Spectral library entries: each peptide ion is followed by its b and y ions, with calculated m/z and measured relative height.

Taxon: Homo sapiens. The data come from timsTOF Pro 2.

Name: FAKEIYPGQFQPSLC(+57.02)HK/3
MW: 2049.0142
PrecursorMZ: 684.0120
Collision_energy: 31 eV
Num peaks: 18
371.189 62 y6++
444.202 30 y3
476.250 56 b4
517.769 58 b9++
572.782 100 y9++
589.334 77 b5
644.318 83 y5
649.819 72 y11++
731.351 53 y12++
741.371 81 y6
752.398 78 b6
849.451 59 b7
852.414 70 y14++
869.430 23 y7
916.462 46 y15++
1016.498 7 y8
1034.531 80 b9
1309.658 50 b11

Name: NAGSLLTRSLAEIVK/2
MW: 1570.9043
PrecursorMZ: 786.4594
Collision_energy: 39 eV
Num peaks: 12
246.181 63 y2
359.265 100 y3
488.308 98 y4
559.345 63 y5
900.490 52 b9
1013.574 74 b10
1084.611 54 b11
1129.694 37 y10
1213.654 93 b12
1242.778 42 y11
1326.738 25 b13
1425.806 56 b14

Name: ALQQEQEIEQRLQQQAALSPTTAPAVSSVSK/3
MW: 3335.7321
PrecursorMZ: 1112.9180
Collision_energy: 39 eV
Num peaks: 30
234.145 55 y2
507.277 56 y5
570.288 49 b5
572.814 51 y12++
606.346 45 y6
774.436 26 y8
845.473 41 y9
861.942 38 b14++
871.968 49 y18++
925.971 54 b15++
940.473 37 b8
946.520 37 y10
961.490 43 b16++
997.008 37 b17++
1053.551 100 b18++
1069.516 28 b9
1070.590 14 y21++
1097.067 71 b19++
1144.621 78 y12
1145.593 26 b20++
1199.140 31 y23++
1231.653 30 y13
1246.641 20 b22++
1282.159 60 b23++
1320.204 37 y25++
1344.737 13 y14
1415.738 42 b26++
1448.754 49 y27++
1552.305 17 b29++
1614.870 6 y17

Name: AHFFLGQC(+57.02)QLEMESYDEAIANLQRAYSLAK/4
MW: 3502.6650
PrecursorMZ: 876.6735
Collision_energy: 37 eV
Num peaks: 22
356.172 42 b3
401.206 42 b7++
545.250 52 b9++
601.792 63 b10++
616.324 44 b5
666.314 56 b11++
673.346 27 b6
674.391 47 y12++
709.909 26 y13++
731.834 100 b12++
801.404 32 b7
831.944 64 y15++
839.871 20 b14++
913.476 29 y16++
956.992 59 y17++
1021.513 36 y18++
1087.033 40 y19++
1089.493 19 b9
1151.555 58 y20++
1202.578 38 b10
1208.097 24 y21++
1331.620 11 b11

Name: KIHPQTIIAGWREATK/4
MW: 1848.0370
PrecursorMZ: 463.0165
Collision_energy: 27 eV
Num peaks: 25
238.653 90 b4++
248.160 38 y2
319.198 58 y3
379.245 73 b3
424.225 89 y7++
448.240 43 y4
459.743 71 y8++
476.298 40 b4
516.285 100 y9++
572.827 79 y10++
604.341 43 y5
604.357 56 b5
623.351 58 y11++
623.359 50 b11++
687.380 24 y12++
705.404 56 b6
735.907 31 y13++
790.421 36 y6
801.449 40 b14++
818.488 36 b7
847.442 46 y7
918.479 72 y8
1031.563 49 y9
1144.647 30 y10
1245.695 12 y11

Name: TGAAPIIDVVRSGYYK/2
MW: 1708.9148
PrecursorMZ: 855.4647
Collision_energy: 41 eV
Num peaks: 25
230.114 64 b3
301.151 100 b4
310.176 55 y2
398.203 87 b5
473.239 31 y3
511.287 41 b6
530.261 42 y4
617.293 59 y5
624.372 83 b7
739.398 61 b8
773.394 77 y6
838.467 32 b9
872.462 48 y7
937.535 9 b10
971.531 81 y8
1086.558 96 y9
1093.636 28 b11
1180.668 16 b12
1199.642 67 y10
1237.690 19 b13
1312.726 12 y11
1400.753 16 b14
1409.779 56 y12
1480.816 7 y13
1563.817 7 b15

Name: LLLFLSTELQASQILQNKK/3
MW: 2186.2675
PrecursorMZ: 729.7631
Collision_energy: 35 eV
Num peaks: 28
227.175 93 b2
275.208 62 y2
340.259 15 b3
389.251 34 y3
487.328 94 b4
515.306 41 y9++
517.309 6 y4
579.336 76 y10++
600.412 48 b5
630.393 71 y5
635.878 67 y11++
687.444 18 b6
700.399 47 y12++
743.477 30 y6
750.923 100 y13++
794.439 52 y14++
850.981 74 y15++
871.536 33 y7
924.515 68 y16++
958.568 14 y8
981.057 52 y17++
1029.605 14 y9
1030.618 67 b9
1037.599 53 y18++
1157.664 71 y10
1158.677 30 b10
1270.748 30 y11
1500.838 28 y13

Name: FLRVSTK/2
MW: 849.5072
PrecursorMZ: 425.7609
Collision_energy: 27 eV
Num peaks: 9
248.160 40 y2
261.160 45 b2
335.193 12 y3
417.261 100 b3
516.329 7 b4
590.362 37 y5
603.361 36 b5
703.446 37 y6
704.409 84 b6

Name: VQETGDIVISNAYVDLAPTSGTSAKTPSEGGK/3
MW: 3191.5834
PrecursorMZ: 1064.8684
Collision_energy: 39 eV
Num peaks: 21
357.177 89 b3
458.225 52 b4
630.273 21 b6
702.852 16 y15++
738.370 66 y16++
743.357 43 b7
803.426 26 y8
842.425 62 b8
955.509 43 b9
983.492 53 y20++
1019.010 57 y21++
1042.542 28 b10
1076.032 100 y22++
1119.548 59 y23++
1119.564 68 y12
1176.090 45 y24++
1225.624 48 y25++
1227.622 32 b12
1368.190 43 y28++
1404.697 36 y15
1483.235 31 y30++

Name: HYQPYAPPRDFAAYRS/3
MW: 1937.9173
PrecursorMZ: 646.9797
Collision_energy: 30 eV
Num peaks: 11
301.130 100 b2
415.196 5 y7++
429.188 65 b3
429.201 60 b7++
590.299 57 y10++
613.291 73 b10++
714.357 39 y6
755.875 27 y13++
760.341 43 b6
819.905 68 y14++
901.436 83 y15++

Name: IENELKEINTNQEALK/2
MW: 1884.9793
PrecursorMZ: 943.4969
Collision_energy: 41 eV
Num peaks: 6
486.219 70 b4
588.335 84 y5
599.304 100 b5
917.469 9 y8
969.525 33 b8
1159.595 76 y10

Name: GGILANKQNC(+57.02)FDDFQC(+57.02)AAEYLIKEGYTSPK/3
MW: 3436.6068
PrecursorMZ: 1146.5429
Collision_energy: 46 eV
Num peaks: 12
652.330 53 y6
654.393 34 b7
714.374 100 y12++
749.893 78 y13++
781.373 45 y7
854.891 79 b15++
1022.552 44 y9
1135.636 29 y10
1265.080 94 b22++
1271.567 89 y21++
1392.618 42 y23++
1433.648 56 b13

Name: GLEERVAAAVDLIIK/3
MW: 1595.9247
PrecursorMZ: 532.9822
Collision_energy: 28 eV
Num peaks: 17
260.197 38 y2
350.734 92 y6++
373.281 59 y3
486.365 42 y4
584.874 66 y11++
585.299 31 b5
601.392 58 y5
649.396 69 y12++
684.367 27 b6
700.460 90 y6
713.917 100 y13++
755.405 42 b7
771.497 63 y7
826.442 37 b8
842.535 61 y8
913.572 20 y9
1012.640 43 y10